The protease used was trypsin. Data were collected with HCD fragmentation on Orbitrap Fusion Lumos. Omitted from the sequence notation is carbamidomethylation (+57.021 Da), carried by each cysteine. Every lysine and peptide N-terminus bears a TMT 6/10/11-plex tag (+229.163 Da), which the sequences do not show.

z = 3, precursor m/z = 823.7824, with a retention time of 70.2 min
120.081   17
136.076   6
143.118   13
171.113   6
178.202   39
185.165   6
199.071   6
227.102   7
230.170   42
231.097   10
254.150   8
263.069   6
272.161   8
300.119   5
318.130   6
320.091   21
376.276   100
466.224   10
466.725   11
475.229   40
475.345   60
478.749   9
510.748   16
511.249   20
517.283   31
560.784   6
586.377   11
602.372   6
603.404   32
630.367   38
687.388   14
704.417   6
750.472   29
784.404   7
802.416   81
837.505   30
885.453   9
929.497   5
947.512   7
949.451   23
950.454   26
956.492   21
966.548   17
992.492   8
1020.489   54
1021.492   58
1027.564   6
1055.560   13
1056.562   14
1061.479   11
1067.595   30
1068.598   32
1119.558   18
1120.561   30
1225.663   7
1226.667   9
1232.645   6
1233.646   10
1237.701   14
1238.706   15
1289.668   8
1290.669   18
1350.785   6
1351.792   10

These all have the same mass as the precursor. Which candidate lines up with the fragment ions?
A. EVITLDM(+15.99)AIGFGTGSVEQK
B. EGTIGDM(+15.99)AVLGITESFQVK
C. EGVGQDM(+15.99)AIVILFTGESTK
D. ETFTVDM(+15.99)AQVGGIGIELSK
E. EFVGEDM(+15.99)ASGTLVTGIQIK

Answer: B

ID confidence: 99%
Matched peaks: immonium F = 120.081, internal-IG-CO = 143.118, internal-IG = 171.113, cleaved tag = 230.170, internal-TE = 231.097, internal-GTI-H2O = 254.150, internal-DM(+15.99) = 263.069, internal-GTI = 272.161, internal-TES-H2O = 300.119, internal-TES = 318.130, internal-GDM(+15.99) = 320.091, y1 = 376.276, y2 = 475.345, b3 = 517.283, y3-NH3 = 586.377, a4 = 602.372, y3 = 603.404, b4 = 630.367, b5 = 687.388, y4 = 750.472, b6-H2O = 784.404, b6 = 802.416, y5 = 837.505, b7-CH4SO = 885.453, b7 = 949.451, b7 iso1 = 950.454, b8-CH4SO = 956.492, y6 = 966.548, a8 = 992.492, b8 = 1020.489, b8 iso1 = 1021.492, y17²⁺ = 1027.564, b9-CH4SO = 1055.560, b9-CH4SO iso1 = 1056.562, y7 = 1067.595, y7 iso1 = 1068.598, b9 = 1119.558, b11-CH4SO = 1225.663, b11-CH4SO iso1 = 1226.667, b10 = 1232.645, y9 = 1237.701, y9 iso1 = 1238.706, b11 = 1289.668, y10 = 1350.785